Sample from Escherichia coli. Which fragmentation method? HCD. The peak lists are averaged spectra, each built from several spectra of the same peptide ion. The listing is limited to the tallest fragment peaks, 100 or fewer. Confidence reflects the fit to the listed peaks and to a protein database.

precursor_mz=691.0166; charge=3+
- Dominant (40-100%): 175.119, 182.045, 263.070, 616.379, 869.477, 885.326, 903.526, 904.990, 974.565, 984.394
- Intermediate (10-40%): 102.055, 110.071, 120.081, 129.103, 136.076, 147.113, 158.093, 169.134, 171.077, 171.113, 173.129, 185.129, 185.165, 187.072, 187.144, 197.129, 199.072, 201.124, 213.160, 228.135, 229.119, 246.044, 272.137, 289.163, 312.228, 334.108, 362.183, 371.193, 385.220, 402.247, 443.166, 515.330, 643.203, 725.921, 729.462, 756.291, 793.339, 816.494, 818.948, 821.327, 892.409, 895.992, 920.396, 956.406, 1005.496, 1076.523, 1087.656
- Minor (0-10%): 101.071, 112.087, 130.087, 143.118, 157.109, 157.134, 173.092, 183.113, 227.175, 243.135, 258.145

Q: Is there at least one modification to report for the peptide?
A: Affirmative: oxidation on M2 and a sodium ion in place of a proton on E8.

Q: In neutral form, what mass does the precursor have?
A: The calculation (m/z − 1.00728) × 3 returns 2070.028 Da.

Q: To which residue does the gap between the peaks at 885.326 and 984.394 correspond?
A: They sit 99.068 apart, and that matches valine (V) (residue mass 99.068).

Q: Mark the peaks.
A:
616.379 y5
175.119 y1
903.526 y8
904.990 y17^2
885.326 b8
263.070 b2
974.565 y9
984.394 b9
869.477 y16^2
515.330 y4
816.494 y7
402.247 y3
729.462 y6
818.948 y15^2
821.327 b8-64
213.160 int. VL
272.137 y2-17
199.072 b2-64
228.135 int. IN
956.406 a9
201.124 int. SL
920.396 b9-64
173.129 int. SL-28
1087.656 y10
102.055 immonium E
289.163 y2
158.093 y1-17
385.220 y3-17
725.921 y13^2
185.165 int. VL-28
895.992 y17-18^2
334.108 b3
185.129 int. LA
187.072 int. GE
157.134 int. LA-28
112.087 immonium R-17
227.175 int. II
243.135 int. EI
183.113 int. SL-18
173.092 int. AT
157.109 y1-18

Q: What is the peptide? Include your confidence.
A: DM[Oxidation]ATGEIEVLASSLTIINR and a sodium ion in place of a proton (+21.982 Da), position not fixed by the fragments (confidence 0.99)

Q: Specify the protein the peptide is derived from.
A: Aspartate--tRNA ligase (aspS, P21889), residues 86 to 104.